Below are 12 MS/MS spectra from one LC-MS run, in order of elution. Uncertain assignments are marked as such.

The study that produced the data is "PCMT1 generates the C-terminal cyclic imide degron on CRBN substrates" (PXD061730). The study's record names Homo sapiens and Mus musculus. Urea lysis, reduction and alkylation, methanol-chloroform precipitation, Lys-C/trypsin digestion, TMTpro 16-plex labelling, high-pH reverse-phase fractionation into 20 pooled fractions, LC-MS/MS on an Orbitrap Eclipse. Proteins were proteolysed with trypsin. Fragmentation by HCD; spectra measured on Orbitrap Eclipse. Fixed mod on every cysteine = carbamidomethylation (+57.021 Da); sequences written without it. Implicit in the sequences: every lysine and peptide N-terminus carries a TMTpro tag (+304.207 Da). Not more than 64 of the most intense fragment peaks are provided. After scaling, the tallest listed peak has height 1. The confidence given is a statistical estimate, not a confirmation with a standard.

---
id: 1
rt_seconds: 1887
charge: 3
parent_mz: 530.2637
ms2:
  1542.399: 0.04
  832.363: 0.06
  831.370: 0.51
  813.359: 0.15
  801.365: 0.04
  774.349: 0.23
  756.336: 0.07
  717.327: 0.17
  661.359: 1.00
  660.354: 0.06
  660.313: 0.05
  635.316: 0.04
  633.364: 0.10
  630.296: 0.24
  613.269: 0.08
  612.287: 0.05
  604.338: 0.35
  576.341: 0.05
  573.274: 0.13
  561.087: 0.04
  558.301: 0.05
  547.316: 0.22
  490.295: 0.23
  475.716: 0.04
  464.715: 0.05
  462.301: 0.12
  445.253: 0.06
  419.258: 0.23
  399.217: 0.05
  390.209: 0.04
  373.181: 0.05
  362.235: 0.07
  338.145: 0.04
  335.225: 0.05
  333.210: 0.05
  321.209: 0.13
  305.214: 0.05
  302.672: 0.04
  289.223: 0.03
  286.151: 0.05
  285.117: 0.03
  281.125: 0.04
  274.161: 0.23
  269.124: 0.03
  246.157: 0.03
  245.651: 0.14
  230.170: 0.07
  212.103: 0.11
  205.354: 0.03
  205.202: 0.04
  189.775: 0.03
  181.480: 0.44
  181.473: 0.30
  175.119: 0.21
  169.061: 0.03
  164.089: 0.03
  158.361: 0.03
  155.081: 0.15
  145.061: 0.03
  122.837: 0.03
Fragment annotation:
145.061 int. GS
155.081 int. GP
175.119 y1
212.103 int. GGP
269.124 int. GGGP
285.117 int. S[Dehydrated]SQ
286.151 y2-NH3
305.214 whole tag
362.235 b1
373.181 y3-NH3
390.209 y3
419.258 b2
462.301 a3
464.715 y11++
490.295 b3
547.316 b4
573.274 y6
576.341 a5
604.338 b5
612.287 y7-H2O
613.269 y7-NH3
630.296 y7
633.364 a6
661.359 b6
717.327 y8
756.336 y9-H2O
774.349 y9
813.359 y10-H2O
831.370 y10
Match: GGAGGGPGGSGGGS[Dehydrated]SQR
Match confidence: fairly confident
Monoisotopic mass: 1587.7674 Da | Precursor mass error: +1.2 ppm | Order taken from the database: G12-S14, S15-Q16

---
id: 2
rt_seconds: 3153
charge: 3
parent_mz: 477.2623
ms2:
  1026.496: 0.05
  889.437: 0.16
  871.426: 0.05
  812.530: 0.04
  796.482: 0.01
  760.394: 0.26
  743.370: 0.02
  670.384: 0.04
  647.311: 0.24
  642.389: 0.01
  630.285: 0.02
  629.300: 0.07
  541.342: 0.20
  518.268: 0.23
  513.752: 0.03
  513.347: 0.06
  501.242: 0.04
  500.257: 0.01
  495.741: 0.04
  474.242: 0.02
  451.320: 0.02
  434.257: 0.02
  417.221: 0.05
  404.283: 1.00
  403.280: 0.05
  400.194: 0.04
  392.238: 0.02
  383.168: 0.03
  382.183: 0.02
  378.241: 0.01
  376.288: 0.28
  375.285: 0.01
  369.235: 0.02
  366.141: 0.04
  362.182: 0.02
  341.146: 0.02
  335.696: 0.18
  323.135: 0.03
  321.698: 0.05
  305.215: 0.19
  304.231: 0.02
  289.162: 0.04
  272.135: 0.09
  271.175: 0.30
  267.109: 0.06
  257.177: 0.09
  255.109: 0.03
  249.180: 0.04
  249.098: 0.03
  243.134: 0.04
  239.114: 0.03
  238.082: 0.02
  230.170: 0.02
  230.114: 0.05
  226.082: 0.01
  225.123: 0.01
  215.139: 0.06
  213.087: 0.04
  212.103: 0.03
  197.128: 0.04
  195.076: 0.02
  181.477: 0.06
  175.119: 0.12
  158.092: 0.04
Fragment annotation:
158.092 y1-NH3
175.119 y1
212.103 int. TQ-H2O
215.139 int. Q[Deamidated]L-CO
230.114 int. TQ
239.114 int. HQ[Deamidated]-CO
243.134 int. Q[Deamidated]L
267.109 int. HQ[Deamidated]
271.175 b2++
272.135 y2-NH3
289.162 y2
305.215 whole tag
335.696 b3++
376.288 a1
392.238 b4++
400.194 y3-NH3
404.283 b1
417.221 y3
500.257 y4-H2O
501.242 y4-NH3
513.347 a2
513.752 y8++
518.268 y4
541.342 b2
629.300 y5-H2O
630.285 y5-NH3
642.389 a3
647.311 y5
670.384 b3
743.370 y6-NH3
760.394 y6
871.426 y7-H2O
889.437 y7
1026.496 y8
Match: VHQ[Deamidated]LETQNR
Match confidence: confident
Monoisotopic mass: 1428.7646 Da | Precursor mass error: +0.3 ppm | Order taken from the database: none

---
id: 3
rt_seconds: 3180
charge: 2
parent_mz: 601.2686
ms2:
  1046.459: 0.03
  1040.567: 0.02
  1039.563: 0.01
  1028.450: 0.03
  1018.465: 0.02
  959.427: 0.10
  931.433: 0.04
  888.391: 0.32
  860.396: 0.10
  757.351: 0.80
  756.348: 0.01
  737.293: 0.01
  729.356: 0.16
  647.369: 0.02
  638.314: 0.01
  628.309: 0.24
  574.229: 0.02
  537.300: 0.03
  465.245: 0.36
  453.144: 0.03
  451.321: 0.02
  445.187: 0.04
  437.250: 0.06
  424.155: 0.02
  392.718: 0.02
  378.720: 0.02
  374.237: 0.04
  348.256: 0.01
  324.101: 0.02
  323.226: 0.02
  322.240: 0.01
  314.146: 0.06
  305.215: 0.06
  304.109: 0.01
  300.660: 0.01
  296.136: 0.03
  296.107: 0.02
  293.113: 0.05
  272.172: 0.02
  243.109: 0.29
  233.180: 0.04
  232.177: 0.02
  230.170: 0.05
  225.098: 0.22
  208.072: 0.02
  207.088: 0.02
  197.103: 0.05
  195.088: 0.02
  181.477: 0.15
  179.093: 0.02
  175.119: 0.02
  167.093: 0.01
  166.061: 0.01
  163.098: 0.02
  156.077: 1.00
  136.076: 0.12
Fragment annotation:
136.076 imm(Y)
156.077 y1
225.098 y2-H2O
243.109 y2
293.113 int. YE
296.136 y3-H2O
305.215 whole tag
314.146 y3
424.155 int. YEM
437.250 a1
445.187 y4
465.245 b1
574.229 y5
628.309 b2
729.356 a3
737.293 y6
757.351 b3
860.396 a4
888.391 b4
931.433 a5
959.427 b5
1018.465 a6
1028.450 b6-H2O
1046.459 b6
Match: CYEMASH
Match confidence: confident
Monoisotopic mass: 1200.5228 Da | Precursor mass error: -0.1 ppm | Order taken from the database: none

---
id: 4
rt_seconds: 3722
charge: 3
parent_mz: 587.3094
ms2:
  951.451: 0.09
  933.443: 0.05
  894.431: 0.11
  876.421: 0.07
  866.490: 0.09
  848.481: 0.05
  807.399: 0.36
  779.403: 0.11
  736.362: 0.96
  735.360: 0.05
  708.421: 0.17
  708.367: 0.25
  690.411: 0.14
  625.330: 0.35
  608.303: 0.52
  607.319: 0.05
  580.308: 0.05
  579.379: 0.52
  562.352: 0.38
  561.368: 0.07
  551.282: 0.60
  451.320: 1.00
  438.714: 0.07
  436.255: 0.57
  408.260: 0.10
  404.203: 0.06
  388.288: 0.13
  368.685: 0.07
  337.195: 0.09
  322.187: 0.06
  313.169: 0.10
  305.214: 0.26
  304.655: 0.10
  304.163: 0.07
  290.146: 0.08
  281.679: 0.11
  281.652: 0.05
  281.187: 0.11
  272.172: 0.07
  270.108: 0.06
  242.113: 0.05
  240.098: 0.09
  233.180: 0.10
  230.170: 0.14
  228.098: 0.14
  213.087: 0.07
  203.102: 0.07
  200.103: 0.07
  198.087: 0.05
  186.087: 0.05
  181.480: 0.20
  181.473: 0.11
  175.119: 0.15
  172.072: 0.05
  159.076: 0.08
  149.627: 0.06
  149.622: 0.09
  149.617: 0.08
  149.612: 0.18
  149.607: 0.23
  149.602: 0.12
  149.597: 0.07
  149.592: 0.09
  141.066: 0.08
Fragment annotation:
141.066 int. AS-H2O
159.076 int. AS
186.087 int. GQ
200.103 int. QA
281.679 y2-NH3++
305.214 whole tag
408.260 a1
436.255 b1
451.320 y1
551.282 b2
561.368 y2-H2O
562.352 y2-NH3
579.379 y2
580.308 a3
608.303 b3
690.411 y3-H2O
708.367 a4
708.421 y3
736.362 b4
779.403 a5
807.399 b5
848.481 y5-H2O
866.490 y5
876.421 b6-H2O
894.431 b6
933.443 b7-H2O
951.451 b7
Match: MN[Deamidated]GQASGTEQK
Match confidence: confident
Monoisotopic mass: 1758.9067 Da | Precursor mass error: -0.2 ppm | Order taken from the database: none

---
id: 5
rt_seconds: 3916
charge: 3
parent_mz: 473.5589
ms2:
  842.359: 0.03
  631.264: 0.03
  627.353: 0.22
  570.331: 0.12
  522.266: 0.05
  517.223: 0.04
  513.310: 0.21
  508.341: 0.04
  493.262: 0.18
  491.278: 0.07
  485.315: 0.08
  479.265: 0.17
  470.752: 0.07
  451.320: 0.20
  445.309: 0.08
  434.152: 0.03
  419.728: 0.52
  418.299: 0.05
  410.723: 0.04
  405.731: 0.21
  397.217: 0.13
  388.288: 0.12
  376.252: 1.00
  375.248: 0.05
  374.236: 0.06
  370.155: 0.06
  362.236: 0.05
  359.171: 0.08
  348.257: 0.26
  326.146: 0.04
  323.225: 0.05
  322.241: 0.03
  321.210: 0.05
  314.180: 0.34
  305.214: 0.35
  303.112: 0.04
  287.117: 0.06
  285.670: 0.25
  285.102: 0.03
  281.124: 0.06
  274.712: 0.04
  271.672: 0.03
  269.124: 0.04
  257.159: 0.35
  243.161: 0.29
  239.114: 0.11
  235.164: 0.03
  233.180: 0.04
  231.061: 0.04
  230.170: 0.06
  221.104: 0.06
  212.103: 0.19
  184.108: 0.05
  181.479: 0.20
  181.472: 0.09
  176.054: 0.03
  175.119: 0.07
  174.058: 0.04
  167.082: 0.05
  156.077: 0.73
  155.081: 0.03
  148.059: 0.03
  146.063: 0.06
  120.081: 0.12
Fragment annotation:
120.081 imm(F)
155.081 int. GP
156.077 y1
184.108 int. PN-CO
212.103 int. PN
239.114 y2-CH4SO
257.159 b2++
269.124 int. GPN
285.102 y2-H2O
285.670 b3++
303.112 y2
305.214 whole tag
314.180 b4++
326.146 int. GGPN
348.257 a1
359.171 int. PNF
370.155 y3-CH4SO
376.252 b1
410.723 b6-H2O++
419.728 b6++
434.152 y3
485.315 a2
493.262 b7++
513.310 b2
517.223 y4-CH4SO
570.331 b3
627.353 b4
631.264 y5-CH4SO
842.359 y8-CH4SO
Match: AHGGPNFMM[Oxidation]H
Match confidence: leaning
Runners-up: AHGGPNFM[Oxidation]MH, doubtful
Same sequence; the site is what is uncertain.

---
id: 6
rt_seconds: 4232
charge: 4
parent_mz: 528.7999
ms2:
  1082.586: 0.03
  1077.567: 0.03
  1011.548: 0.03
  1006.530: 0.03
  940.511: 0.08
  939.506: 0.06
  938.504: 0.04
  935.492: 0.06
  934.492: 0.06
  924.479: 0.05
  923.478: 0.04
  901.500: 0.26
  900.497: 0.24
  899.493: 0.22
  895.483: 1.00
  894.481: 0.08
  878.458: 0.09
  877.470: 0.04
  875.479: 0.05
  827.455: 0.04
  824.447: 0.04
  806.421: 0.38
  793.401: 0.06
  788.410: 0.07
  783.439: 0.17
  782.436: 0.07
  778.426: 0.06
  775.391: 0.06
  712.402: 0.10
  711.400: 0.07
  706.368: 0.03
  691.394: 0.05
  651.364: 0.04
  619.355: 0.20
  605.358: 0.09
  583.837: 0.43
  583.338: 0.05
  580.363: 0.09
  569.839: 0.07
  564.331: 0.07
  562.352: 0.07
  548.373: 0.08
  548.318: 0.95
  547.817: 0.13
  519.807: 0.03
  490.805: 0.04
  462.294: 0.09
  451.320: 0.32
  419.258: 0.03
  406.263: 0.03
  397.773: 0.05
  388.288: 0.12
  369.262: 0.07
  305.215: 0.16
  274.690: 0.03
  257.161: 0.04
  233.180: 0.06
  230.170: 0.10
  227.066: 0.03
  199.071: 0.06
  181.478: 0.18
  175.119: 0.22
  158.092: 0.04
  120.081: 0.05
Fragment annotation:
305.215 whole tag
369.262 b1++
397.773 b2++
451.320 y1
462.294 b3++
490.805 b4++
548.318 b5++
562.352 y2-H2O
580.363 y2
583.837 b6++
619.355 b7++
691.394 y3
711.400 b9++
778.426 y4
875.479 y5
Match: KGEGDAAPSE[Dehydrated]EK
Match confidence: leaning
Runners-up: KGEGDAAPS[Dehydrated]EEK, doubtful
Same sequence; the site is what is uncertain.

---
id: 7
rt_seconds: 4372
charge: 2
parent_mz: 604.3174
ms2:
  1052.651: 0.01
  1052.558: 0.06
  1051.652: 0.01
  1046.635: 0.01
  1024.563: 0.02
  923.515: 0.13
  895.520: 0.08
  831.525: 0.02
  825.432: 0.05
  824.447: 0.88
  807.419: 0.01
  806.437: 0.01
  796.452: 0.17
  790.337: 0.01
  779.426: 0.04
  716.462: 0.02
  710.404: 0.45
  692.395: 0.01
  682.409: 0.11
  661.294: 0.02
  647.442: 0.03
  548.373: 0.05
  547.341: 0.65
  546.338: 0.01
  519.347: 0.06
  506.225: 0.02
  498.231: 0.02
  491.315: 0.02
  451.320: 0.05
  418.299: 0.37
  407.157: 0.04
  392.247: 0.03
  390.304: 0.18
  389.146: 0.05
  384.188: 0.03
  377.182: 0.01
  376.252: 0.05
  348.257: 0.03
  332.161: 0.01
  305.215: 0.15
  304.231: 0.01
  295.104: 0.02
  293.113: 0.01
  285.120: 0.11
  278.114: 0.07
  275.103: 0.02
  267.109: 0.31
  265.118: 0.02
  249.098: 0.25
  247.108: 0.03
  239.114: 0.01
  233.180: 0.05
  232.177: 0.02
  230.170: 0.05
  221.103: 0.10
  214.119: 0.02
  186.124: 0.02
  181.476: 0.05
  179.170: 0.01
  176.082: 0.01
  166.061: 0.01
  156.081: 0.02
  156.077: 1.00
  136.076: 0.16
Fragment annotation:
136.076 imm(Y)
156.077 y1
186.124 int. NV-CO
214.119 int. NV
265.118 int. EY-CO
267.109 y2-H2O
275.103 int. EY-H2O
278.114 int. YN
285.120 y2
293.113 int. EY
305.215 whole tag
377.182 int. YNV
384.188 y3
389.146 int. EYN-H2O
390.304 a1
407.157 int. EYN
418.299 b1
498.231 y4
506.225 int. EYNV
519.347 a2
547.341 b2
661.294 y5
682.409 a3
692.395 b3-H2O
710.404 b3
790.337 y6
796.452 a4
806.437 b4-H2O
807.419 b4-NH3
824.447 b4
895.520 a5
923.515 b5
1024.563 a6
1052.558 b6
Match: IEYNVEH
Match confidence: confident
Monoisotopic mass: 1206.6205 Da | Precursor mass error: -0.2 ppm | Order taken from the database: none

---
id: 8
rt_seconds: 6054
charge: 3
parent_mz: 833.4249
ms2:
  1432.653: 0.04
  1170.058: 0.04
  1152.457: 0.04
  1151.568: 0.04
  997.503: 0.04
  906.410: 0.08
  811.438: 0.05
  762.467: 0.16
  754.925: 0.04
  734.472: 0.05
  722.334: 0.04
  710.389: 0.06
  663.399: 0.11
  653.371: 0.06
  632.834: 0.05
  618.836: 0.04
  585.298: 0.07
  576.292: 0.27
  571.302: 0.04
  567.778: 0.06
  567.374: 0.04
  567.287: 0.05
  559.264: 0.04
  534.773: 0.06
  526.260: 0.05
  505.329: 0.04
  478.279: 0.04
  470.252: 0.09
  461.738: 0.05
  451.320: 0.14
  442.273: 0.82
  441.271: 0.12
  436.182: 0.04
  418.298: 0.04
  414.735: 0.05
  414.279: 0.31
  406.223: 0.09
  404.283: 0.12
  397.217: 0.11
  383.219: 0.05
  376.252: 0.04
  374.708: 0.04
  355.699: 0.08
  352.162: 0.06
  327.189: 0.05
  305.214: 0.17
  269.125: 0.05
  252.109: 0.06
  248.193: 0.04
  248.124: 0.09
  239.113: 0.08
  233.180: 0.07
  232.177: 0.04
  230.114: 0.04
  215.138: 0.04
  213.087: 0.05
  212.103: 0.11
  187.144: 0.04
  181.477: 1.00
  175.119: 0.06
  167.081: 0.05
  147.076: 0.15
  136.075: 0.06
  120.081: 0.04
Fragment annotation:
120.081 imm(F)
147.076 y1
187.144 int. TI-CO
212.103 int. PN
215.138 int. TI
230.114 y2-H2O
239.113 int. HT
248.124 y2
252.109 int. NH
269.125 int. PNG
305.214 whole tag
327.189 b3++
355.699 b4++
397.217 b5-H2O++
406.223 b5++
414.279 a1
442.273 b1
461.738 b6-NH3++
470.252 b6++
478.279 int. LLNH
526.260 b7-NH3++
534.773 b7++
576.292 b8-H2O++
585.298 b8++
632.834 b9-H2O++
653.371 b3
710.389 b4
754.925 b11++
811.438 b5
1151.568 b8-H2O
Match: HPNGTQETILLNHTFNETQ
Match confidence: confident
Monoisotopic mass: 2497.2522 Da | Precursor mass error: +0.3 ppm | Order taken from the database: P2-N3, N12-E17

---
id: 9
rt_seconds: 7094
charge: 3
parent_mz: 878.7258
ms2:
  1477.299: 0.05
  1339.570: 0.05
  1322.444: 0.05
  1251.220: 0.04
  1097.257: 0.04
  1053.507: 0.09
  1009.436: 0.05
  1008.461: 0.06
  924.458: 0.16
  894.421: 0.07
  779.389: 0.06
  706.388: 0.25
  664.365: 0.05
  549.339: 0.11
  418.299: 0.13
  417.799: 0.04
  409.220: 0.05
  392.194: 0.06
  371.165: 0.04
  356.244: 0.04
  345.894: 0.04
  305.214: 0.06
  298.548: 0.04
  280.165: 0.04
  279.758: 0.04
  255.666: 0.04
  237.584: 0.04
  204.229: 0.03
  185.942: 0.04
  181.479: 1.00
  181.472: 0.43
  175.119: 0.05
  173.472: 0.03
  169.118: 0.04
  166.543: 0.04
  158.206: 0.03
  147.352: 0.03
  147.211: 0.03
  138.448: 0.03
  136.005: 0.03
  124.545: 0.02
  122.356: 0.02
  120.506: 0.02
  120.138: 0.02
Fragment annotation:
175.119 y1
305.214 whole tag
392.194 y3-NH3
409.220 y3
418.299 b1
549.339 b2
664.365 b3
706.388 y6
779.389 b4
894.421 b5
924.458 y8
1009.436 b6
1053.507 y9
1339.570 b9
Match: LMDDN[Deamidated]DSENNQESMPSLSFR
Match confidence: fairly confident
Runners-up: LMDDNDSEN[Deamidated]NQESMPSLSFR, doubtful
Same sequence; the site is what is uncertain.
Monoisotopic mass: 2633.1546 Da | Precursor mass error: +0.4 ppm | Order taken from the database: S7-N9, N10-Q11, S13-M14, P15-L17, S18-F19

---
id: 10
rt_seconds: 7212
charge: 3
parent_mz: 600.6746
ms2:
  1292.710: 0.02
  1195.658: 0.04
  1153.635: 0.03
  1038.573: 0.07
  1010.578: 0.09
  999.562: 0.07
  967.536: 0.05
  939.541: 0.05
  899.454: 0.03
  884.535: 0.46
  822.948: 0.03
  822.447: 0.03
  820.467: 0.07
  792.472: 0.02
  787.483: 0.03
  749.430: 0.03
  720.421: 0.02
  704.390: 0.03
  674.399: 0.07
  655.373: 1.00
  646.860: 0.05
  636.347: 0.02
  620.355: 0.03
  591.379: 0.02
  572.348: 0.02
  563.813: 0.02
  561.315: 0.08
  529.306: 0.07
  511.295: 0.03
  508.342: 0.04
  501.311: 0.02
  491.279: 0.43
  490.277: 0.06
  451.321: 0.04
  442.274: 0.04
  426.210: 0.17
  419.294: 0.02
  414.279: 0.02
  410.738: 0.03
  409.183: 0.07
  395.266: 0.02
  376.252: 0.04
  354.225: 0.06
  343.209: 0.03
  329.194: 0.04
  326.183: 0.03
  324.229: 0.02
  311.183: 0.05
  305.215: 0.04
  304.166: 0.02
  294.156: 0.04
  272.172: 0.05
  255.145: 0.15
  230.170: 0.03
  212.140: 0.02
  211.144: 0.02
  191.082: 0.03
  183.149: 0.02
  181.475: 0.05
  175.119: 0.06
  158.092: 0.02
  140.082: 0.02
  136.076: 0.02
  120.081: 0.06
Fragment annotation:
120.081 imm(F)
158.092 y1-NH3
175.119 y1
183.149 int. PL-CO
211.144 int. PL
255.145 y2-NH3
272.172 y2
305.215 whole tag
311.183 int. PGR
324.229 int. PLL
326.183 y3-NH3
329.194 y6-NH3++
343.209 y3
376.252 b1
395.266 int. PLLA
426.210 int. DPGR
490.277 y4
491.279 b2
561.315 y5
563.813 b8++
620.355 b9++
636.347 int. PGRDPL
655.373 y12++
674.399 y6
787.483 y7
884.535 y8
899.454 b6-NH3
999.562 y9
1195.658 y11-NH3
Match: ADPGRDPLLAFAPR
Match confidence: confident
Monoisotopic mass: 1799.0015 Da | Precursor mass error: +0.3 ppm | Order taken from the database: P3-R5

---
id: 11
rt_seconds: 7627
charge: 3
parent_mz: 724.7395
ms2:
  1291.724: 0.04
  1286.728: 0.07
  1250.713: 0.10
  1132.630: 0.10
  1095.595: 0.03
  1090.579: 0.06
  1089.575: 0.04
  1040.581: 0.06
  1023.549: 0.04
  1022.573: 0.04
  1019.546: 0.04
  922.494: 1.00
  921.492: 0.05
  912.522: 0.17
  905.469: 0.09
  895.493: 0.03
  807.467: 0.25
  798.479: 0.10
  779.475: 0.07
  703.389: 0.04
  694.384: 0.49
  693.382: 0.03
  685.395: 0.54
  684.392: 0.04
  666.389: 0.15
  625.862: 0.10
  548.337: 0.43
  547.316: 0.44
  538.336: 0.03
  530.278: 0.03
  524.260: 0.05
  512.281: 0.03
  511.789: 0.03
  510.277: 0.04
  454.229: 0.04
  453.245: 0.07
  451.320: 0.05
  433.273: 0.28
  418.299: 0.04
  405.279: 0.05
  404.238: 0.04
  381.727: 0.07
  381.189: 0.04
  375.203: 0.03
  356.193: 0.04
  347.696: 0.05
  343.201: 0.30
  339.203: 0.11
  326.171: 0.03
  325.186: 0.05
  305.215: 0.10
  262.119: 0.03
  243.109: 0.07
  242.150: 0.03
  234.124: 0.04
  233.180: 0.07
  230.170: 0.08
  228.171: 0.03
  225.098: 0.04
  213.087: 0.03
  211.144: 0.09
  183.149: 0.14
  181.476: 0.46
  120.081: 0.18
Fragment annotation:
120.081 imm(F)
183.149 int. PL-CO
211.144 int. PL
213.087 int. DP
234.124 int. NF-CO
242.150 int. LQ
243.109 int. QN
262.119 int. NF
305.215 whole tag
326.171 int. IDP
339.203 int. PLQ
343.201 y3++
356.193 int. LQN
375.203 int. NFI
405.279 a1
433.273 b1
451.320 y1
453.245 int. PLQN
454.229 int. DPLQ
511.789 y6-H2O++
512.281 y6-NH3++
547.316 b2
548.337 y2
625.862 y8++
666.389 a3
685.395 y3
694.384 b3
703.389 int. PLQNLH
779.475 a4
798.479 y4
807.467 b4
895.493 y5-NH3
905.469 b5-NH3
912.522 y5
922.494 b5
1019.546 b6
1022.573 y6-H2O
1023.549 y6-NH3
1040.581 y6
1132.630 b7
1250.713 y8
Match: QNFIDPLQNLHD[Dehydrated]K
Match confidence: fairly confident
Monoisotopic mass: 2171.1984 Da | Precursor mass error: -0.8 ppm | Order taken from the database: none

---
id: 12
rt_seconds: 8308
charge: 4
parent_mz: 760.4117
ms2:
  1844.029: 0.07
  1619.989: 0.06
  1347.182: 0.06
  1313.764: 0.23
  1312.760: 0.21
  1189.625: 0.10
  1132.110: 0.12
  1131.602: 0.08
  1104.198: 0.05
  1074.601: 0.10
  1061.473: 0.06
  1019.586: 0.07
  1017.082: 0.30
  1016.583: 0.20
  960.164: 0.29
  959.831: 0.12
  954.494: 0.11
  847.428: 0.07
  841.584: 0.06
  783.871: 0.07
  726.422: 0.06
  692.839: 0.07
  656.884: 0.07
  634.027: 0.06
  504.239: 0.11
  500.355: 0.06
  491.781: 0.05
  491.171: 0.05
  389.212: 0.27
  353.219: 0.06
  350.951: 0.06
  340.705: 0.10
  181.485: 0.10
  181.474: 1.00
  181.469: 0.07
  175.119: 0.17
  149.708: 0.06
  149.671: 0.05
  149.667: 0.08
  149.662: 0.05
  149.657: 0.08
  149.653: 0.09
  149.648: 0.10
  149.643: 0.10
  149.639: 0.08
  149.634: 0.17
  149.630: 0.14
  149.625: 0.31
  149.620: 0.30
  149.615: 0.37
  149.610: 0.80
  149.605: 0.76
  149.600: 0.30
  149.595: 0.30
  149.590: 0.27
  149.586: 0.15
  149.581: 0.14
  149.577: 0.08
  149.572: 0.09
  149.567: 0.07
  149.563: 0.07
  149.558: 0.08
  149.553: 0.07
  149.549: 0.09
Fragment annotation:
175.119 y1
389.212 b4++
500.355 y4
504.239 b6++
656.884 y11++
692.839 b9++
1016.583 y17++
1017.082 y17++ M+1
1019.586 y8
1131.602 y19++
1132.110 y19++ M+1
1312.760 y11
1313.764 y11 M+1
Match: SNRN[Deamidated]DDYTLSVRPPVYLNEVILR
Match confidence: leaning
Runners-up: SN[Deamidated]RNDDYTLSVRPPVYLNEVILR, doubtful
Same sequence; the site is what is uncertain.